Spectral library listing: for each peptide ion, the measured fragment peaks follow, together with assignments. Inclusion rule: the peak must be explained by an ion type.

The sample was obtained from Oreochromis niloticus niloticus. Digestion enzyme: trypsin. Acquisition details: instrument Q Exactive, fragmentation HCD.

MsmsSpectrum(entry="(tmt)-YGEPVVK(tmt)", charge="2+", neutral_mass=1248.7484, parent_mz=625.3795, msms=[(136.076, 7, "Y immonium"), (230.170, 100, "cleaved tag"), (284.123, 2, "internal GEP"), (365.239, 9, "a1"), (376.275, 45, "y1"), (393.233, 13, "b1"), (450.256, 7, "b2"), (475.344, 15, "y2"), (551.302, 15, "a3"), (574.414, 2, "y3"), (579.297, 31, "b3"), (671.465, 34, "y4"), (676.346, 3, "b4"), (747.423, 4, "a5"), (775.418, 8, "b5"), (800.509, 2, "y5"), (857.529, 11, "y6"), (874.489, 6, "b6")])
How sure: 99%

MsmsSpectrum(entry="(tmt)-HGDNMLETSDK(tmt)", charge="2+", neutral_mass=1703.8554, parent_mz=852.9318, msms=[(110.072, 3, "H immonium"), (230.171, 100, "cleaved tag"), (339.235, 10, "a1"), (367.230, 19, "b1"), (376.277, 43, "y1"), (539.279, 24, "b3"), (578.337, 4, "y3"), (653.321, 7, "b4"), (679.384, 9, "y4"), (756.368, 4, "a5"), (784.366, 6, "b5"), (808.427, 7, "y5"), (843.936, 5, "precursor-H2O 2+"), (844.430, 7, "precursor-NH3 2+"), (897.444, 5, "b6"), (921.508, 5, "y6"), (1026.491, 5, "b7"), (1166.596, 9, "y8"), (1329.598, 11, "b10"), (1338.643, 10, "y10")])
How sure: 90%